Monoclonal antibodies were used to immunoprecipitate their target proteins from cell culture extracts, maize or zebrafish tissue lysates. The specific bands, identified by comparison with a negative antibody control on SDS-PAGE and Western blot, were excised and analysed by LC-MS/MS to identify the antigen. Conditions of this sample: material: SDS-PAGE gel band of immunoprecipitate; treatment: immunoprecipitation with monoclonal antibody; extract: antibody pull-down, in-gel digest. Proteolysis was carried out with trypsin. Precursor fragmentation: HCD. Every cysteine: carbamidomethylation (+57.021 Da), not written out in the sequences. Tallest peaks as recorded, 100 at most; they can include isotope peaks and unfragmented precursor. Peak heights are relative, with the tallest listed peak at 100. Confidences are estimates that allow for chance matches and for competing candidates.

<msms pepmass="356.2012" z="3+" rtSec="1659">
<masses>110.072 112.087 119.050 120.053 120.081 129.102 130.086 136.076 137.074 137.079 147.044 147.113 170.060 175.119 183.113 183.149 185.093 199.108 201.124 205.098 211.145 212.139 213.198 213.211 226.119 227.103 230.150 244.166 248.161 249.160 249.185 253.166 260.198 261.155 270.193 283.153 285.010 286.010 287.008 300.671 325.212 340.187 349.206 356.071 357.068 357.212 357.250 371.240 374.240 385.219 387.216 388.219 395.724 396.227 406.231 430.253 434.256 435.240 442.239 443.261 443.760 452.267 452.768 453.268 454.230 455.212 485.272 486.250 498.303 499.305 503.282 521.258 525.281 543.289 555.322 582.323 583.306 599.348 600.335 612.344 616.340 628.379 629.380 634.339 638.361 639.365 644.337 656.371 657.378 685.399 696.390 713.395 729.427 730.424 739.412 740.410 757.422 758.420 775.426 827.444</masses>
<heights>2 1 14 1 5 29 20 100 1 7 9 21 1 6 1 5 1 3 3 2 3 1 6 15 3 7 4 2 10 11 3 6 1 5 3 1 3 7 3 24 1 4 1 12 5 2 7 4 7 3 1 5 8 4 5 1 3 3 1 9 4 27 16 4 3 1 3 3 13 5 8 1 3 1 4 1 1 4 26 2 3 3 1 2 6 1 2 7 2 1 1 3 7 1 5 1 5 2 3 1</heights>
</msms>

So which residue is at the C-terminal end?
Lysine [K].

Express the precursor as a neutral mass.
1065.582 Da = 3 × (m/z − 1.00728).

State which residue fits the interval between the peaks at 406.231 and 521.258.
Gap of 115.027 observed, consistent with residue mass 115.027 for aspartate (D).

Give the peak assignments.
112.087 = imm. R-NH3, 129.102 = y1-H2O+, 130.086 = y1-NH3+, 136.076 = imm. Y, 137.079 = imm. Y isotope, 147.113 = y1+, 230.150 = y2-H2O+, 248.161 = y2+, 249.160 = a2+, 270.193 = int(LR), 349.206 = y3+, 385.219 = int(RLD), 387.216 = y7-NH3++, 388.219 = y4-H2O+, 395.724 = y7++, 396.227 = y7++ isotope, 406.231 = y4+, 442.239 = int(RLDG), 443.261 = y8-H2O++, 443.760 = y8-H2O++ isotope, 452.267 = y8++, 452.768 = y8++ isotope, 453.268 = y8++ 2nd isotope, 498.303 = int(LRLD), 499.305 = int(LRLD) isotope, 521.258 = y5+, 634.339 = y6+, 644.337 = b5-NH3+

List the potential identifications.
- YLRLDGTTK, confident

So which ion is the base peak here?
For m/z 136.076, the assignment is imm. Y: the immonium ion of tyrosine.

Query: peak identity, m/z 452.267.
The ion y8++ gives the peak at m/z 452.267; it corresponds to the last 8 residues (LRLDGTTK), charge 2+.

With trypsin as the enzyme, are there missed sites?
The enzyme failed to cut after R3, giving a count of 1.

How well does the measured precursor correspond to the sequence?
The theoretical value, m/z 356.2012, yields a relative error of -0.1 ppm.